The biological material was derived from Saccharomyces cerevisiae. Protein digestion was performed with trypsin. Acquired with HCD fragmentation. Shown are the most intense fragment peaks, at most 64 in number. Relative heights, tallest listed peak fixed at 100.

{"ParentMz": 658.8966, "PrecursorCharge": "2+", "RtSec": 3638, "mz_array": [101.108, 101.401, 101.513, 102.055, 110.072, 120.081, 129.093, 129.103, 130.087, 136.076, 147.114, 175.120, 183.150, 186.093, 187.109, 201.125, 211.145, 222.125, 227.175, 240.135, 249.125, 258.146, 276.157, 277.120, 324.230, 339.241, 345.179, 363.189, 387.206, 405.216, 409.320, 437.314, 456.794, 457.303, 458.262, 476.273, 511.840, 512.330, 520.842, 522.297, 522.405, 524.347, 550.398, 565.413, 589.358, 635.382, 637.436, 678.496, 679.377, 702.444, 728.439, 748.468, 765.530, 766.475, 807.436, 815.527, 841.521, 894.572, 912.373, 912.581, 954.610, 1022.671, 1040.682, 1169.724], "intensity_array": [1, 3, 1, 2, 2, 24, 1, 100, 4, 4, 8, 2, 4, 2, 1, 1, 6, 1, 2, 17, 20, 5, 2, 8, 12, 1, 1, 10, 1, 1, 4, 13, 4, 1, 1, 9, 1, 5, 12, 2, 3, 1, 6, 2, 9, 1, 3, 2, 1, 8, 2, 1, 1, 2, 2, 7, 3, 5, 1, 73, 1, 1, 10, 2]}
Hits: {"FEKPLLLLSEK": "99%"}
Calculated mass: 1315.7751 Da
Precursor error: +2.7 ppm
Explained intensity: 87%
Cleavages seen: 10 of 10
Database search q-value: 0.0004
Protein: Heat shock protein 60, mitochondrial (HSP60, P19882)
Position in protein: 236-246
Precursor neutral mass: 1315.779 Da
Fragment assignments: 147.114 = y1 +K | 276.157 = y2 +E | 363.189 = y3 +S | 476.273 = y4 +L | 589.358 = y5 +L | 702.444 = y6 +L | 815.527 = y7 +L | 912.581 = y8 +P | 456.794 = y8^2+ | 1040.682 = y9 +K | 520.842 = y9^2+ | 1169.724 = y10 +E | 277.120 = b2 +FE | 405.216 = b3 +K | 728.439 = b6 +PLL | 841.521 = b7 +L | 954.610 = b8 +L | 129.103 = y1-18 | 130.087 = y1-17 | 258.146 = y2-18 | 345.179 = y3-18 | 458.262 = y4-18 | 894.572 = y8-18 | 1022.671 = y9-18 | 511.840 = y9-18^2+ | 512.330 = y9-17^2+ | 387.206 = b3-18 | 249.125 = a2 | 183.150 = internal PL-28 | 201.125 = internal LS | 211.145 = internal PL | 227.175 = internal LL | 324.230 = internal PLL | 339.241 = internal KPL | 437.314 = internal PLLL | 550.398 = internal PLLLL | 637.436 = internal PLLLLS | 101.108 = immonium K | 102.055 = immonium E | 120.081 = immonium F